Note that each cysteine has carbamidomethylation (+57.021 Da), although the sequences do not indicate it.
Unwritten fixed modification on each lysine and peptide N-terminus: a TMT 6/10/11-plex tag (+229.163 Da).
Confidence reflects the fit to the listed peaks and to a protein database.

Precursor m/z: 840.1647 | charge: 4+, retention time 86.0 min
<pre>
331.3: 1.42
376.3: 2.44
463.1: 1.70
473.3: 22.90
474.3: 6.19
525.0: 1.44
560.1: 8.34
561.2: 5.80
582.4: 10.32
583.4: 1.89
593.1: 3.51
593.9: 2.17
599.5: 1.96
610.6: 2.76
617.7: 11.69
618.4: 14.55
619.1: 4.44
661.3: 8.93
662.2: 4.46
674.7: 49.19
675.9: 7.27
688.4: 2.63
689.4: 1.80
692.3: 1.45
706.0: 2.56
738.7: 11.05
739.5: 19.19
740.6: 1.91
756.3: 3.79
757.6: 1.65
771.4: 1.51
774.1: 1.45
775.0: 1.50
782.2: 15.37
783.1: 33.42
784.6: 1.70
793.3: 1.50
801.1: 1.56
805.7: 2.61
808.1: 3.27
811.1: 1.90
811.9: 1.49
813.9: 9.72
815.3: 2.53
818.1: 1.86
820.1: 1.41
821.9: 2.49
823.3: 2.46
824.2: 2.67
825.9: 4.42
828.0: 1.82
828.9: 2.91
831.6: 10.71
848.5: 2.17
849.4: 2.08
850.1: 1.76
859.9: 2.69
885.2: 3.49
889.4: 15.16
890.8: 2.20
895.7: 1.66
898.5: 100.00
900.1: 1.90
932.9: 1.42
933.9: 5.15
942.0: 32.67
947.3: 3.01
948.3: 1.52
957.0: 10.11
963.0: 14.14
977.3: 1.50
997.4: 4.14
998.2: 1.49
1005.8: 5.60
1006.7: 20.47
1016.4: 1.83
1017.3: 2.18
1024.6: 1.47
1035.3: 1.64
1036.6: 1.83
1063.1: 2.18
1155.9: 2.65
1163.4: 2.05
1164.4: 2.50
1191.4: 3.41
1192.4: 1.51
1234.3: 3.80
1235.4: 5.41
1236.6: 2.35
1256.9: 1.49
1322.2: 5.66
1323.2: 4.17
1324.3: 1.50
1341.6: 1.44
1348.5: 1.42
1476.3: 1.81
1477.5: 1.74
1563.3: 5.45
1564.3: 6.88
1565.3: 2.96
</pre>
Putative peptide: TPQSLEMM[+15.9949]AIESPPPSEPAAAECQSPK
Est. probability: 0.80
Other candidates: TPQSLEM[+15.9949]MAIESPPPSEPAAAECQSPK (confidence 0.15)
From protein: Caskin-1 (Caskin1, Q6P9K8) | Position in protein: 626-652 | Species: Mus musculus | Observed mass: 3356.630 Da
Assigned peaks for the leading candidate:
| m/z | ion |
|---|---|
| 376.3 | y1 |
| 473.3 | y2 |
| 688.4 | y4 |
| 848.5 | y5 |
| 756.3 | b5 |
| 1163.4 | b8 |
| 582.4 | b8^2+ |
| 617.7 | b9^2+ |
| 674.7 | b10^2+ |
| 782.2 | b12^2+ |
| 821.9 | b13-H2O^2+ |
| 560.1 | y3 or y8^2+ |
| 889.4 | y15-NH3^2+ or y15-H2O^2+ |
| 474.3 | y2 M+1 |

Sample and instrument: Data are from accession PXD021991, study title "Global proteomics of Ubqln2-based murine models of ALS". Species listed for the study: Homo sapiens and Mus musculus. The sample: material: hippocampus; tmt channels: Ubqln2 knockout and wild type littermates mixed; method: TMT10-plex SPS-MS3, Orbitrap Fusion; fraction: 1. Peptides were generated by digestion with trypsin. Fragmented by CID. The fragment scans are low resolution (about ±0.5 m/z).